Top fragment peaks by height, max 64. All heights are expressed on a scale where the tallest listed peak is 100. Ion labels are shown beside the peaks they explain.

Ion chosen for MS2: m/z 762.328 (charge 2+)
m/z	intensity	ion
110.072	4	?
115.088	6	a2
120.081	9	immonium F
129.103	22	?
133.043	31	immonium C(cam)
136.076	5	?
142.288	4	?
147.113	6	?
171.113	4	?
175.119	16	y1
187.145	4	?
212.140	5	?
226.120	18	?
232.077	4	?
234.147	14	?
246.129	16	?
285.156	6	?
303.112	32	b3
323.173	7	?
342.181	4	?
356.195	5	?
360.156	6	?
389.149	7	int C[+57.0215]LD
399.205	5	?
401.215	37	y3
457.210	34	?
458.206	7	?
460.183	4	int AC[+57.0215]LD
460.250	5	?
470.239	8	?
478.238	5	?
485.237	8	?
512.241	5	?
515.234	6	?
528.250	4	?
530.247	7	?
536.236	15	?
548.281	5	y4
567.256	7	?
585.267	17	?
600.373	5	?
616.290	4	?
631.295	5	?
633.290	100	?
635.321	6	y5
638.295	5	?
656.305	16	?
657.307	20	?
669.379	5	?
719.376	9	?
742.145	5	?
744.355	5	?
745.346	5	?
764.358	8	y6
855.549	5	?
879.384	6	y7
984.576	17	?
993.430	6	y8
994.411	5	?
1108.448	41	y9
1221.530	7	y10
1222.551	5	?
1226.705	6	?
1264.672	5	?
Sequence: AAC[+57.0215]LDNDESFPER
Chance of being right: 0.99
Calculated monoisotopic mass: 1522.6358 Da
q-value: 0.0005
From protein: Allantoate amidinohydrolase (NEMVEDRAFT_v1g235970, A7SUH3)
Position in protein: 118-130
Specificity: one end was not made by the enzyme
Order not fixed by the main ion series: A1-C3, P11-E12

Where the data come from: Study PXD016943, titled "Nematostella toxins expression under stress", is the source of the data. Organism(s): Nematostella vectensis. Recorded for this sample: material: whole polyps (3 females pooled); strain: North Carolina population; treatment: control (20 °C, normal conditions). Proteins were subjected to digestion with trypsin. Run on Q Exactive, fragmented with HCD.